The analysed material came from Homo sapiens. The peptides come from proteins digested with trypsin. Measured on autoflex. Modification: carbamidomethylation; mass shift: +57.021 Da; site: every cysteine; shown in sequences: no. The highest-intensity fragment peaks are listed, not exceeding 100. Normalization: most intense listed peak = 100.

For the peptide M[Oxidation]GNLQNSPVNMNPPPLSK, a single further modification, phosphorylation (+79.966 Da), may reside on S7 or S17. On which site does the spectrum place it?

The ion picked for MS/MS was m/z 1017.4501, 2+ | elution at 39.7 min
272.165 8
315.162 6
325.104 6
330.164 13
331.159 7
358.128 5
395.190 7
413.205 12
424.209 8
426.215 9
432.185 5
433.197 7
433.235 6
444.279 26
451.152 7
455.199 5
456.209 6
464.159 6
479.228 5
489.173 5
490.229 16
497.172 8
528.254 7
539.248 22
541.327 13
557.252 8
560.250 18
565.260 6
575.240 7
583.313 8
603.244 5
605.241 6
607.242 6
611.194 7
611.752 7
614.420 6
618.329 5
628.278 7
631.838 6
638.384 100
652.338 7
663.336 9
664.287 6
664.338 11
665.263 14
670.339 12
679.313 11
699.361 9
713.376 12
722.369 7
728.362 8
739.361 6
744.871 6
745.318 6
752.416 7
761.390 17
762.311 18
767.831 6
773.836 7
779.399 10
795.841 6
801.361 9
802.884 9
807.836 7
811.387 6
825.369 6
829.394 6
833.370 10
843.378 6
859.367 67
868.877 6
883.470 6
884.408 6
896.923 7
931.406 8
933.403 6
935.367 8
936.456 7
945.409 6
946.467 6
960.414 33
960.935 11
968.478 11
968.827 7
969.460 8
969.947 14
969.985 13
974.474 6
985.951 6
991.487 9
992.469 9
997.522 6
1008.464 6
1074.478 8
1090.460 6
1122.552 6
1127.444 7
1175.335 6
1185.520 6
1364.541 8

M[Oxidation]GNLQNS[Phospho]PVNMNPPPLSK, modified at S7. The modification must be on S7, not on S17, to fit y4 at 444.279, y5 at 541.327 and y6 at 638.384.

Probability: 99%
Ions assigned: 432.185 b4, 444.279 y4, 541.327 y5, 560.250 b5, 631.838 y12-H3PO4++, 638.384 y6, 752.416 y7, 883.470 y8, 968.478 precursor-H3PO4++, 997.522 y9, 1008.464 precursor-H2O++